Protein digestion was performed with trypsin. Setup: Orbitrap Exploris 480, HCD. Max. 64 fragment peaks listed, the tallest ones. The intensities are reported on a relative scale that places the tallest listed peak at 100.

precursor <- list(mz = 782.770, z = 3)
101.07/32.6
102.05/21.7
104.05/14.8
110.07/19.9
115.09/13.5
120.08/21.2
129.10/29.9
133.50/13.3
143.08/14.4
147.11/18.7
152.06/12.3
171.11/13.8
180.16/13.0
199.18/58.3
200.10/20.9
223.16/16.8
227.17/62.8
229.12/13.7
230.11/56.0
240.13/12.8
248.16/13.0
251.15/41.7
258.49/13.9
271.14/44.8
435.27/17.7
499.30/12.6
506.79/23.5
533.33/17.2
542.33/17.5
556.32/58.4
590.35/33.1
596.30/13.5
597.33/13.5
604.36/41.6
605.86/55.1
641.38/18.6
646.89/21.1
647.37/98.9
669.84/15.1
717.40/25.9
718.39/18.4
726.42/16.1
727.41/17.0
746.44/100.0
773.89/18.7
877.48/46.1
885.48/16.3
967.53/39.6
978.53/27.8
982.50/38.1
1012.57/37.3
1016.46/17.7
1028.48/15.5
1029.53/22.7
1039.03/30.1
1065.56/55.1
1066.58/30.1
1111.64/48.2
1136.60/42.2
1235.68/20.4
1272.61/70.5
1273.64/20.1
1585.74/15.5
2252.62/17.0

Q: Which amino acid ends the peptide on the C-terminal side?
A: It is lysine (K).

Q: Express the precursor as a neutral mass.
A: With 1.00728 as the proton mass, (m/z − 1.00728) × 3 = 2345.288 Da.

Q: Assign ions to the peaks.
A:
immonium Q	101.07
immonium E	102.05
immonium M	104.05
y1-H2O	129.10
y1	147.11
internal VA	171.11
a2	199.18
b2	227.17
internal EV	229.12
internal GAT	230.11
y2	248.16
b9 2+	506.79
y5	533.33
b10 2+	556.32
y6	590.35
b11-NH3 2+	597.33
b11 2+	605.86
b12 2+	641.38
y7	647.37
b14-H2O 2+	726.42
y8	746.44
y9	877.48
y10	978.53
b9	1012.57
y11	1065.56
b10	1111.64
y12	1136.60
y13	1235.68

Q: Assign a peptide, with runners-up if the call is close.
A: LLSAEKLQEVVASTMVGGATLTK 99%